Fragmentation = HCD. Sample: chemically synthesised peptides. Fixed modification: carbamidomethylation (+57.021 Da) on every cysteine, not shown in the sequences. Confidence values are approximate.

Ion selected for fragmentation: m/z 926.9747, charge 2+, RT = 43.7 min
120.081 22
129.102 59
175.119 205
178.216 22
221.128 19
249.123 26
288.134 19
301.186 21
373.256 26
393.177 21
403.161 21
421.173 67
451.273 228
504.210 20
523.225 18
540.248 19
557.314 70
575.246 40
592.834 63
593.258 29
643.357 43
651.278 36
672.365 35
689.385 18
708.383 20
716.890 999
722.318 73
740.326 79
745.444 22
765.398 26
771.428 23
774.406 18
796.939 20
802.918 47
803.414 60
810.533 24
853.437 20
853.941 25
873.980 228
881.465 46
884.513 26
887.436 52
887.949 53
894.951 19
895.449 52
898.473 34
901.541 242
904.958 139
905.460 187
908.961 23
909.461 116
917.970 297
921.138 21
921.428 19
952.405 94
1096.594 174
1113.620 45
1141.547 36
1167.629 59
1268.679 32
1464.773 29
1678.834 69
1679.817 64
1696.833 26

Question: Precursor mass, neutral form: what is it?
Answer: 1851.935 Da, where the mass equals 2 times (m/z − 1.00728).

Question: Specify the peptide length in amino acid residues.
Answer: Number of residues: 16.

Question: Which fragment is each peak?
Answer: 175.12 -> y1 +R, 373.26 -> y3 +VV, 689.39 -> y5 +CR, 901.54 -> y7 +LV, 1113.62 -> y9 +PD, 557.31 -> y9++, 592.83 -> y10++ +A, 643.36 -> y11++ +T, 716.89 -> y12++ +F, 774.41 -> y13++ +D, 802.92 -> y14++ +G, 853.44 -> y15++ +T, 249.12 -> b2 +FT, 421.17 -> b4 +GD, 740.33 -> b7 +FTA, 952.41 -> b9 +PD, 1678.83 -> b15, 672.37 -> y5-NH3, 771.43 -> y6-NH3, 884.51 -> y7-NH3, 1096.59 -> y9-NH3, 1167.63 -> y10-NH3, 1268.68 -> y11-NH3, 708.38 -> y12-NH3++, 765.40 -> y13-H2O++, 288.13 -> b3-H2O, 403.16 -> b4-H2O, 651.28 -> b6-H2O, 722.32 -> b7-H2O, 221.13 -> a2, 393.18 -> a4, 917.97 -> prec-H2O++, 120.08 -> immonium F, 803.41 -> y14++ iso1, 853.94 -> y15++ iso1

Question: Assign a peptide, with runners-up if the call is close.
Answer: FTGDFTAPDLVCRVVR, 0.99

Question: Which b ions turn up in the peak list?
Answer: b2, b4, b7, b9 and b15.